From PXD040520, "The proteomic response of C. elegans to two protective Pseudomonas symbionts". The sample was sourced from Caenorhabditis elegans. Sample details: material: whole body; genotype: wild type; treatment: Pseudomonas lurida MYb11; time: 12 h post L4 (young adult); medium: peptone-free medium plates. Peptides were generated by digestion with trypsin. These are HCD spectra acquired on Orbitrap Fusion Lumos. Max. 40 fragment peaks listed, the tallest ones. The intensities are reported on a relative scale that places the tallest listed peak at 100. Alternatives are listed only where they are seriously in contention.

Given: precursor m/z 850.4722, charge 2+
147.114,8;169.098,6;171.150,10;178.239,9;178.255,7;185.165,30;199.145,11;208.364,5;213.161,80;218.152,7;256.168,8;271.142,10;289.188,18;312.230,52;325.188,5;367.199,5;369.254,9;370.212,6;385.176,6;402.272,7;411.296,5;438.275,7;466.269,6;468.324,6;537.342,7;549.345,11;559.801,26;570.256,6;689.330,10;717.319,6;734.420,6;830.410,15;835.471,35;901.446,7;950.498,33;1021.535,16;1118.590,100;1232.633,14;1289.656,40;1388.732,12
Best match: VIVVGNPAN[+0.9840]TNAFIAAK, firm, 99%
Mods: deamidation on N9
Theoretical neutral mass: 1698.9305 Da
Precursor mass error: -0.4 ppm
Share of listed intensity explained: 86%
Source protein: Malate dehydrogenase, cytoplasmic (mdh-1, Q9UAV5)
Organism: Caenorhabditis elegans
Observed mass: 1698.930 Da
Order not fixed by the main ion series: V1-I2, N11-A12
Ions assigned:
147.11: y1
169.10: PA internal
171.15: VV-CO internal
185.17: a2
199.15: VV internal
213.16: b2
218.15: y2
256.17: VVG internal
271.14: VGN internal
289.19: y3
312.23: b3
369.25: IVVG internal
370.21: VVGN internal
385.18: PAN[+0.9840]T internal
402.27: y4
411.30: b4
468.32: b5
549.35: y5
559.80: y11++
570.26: PAN[+0.9840]TNA internal
734.42: y7
835.47: y8
950.50: y9
1021.54: y10
1118.59: y11
1232.63: y12
1289.66: y13
1388.73: y14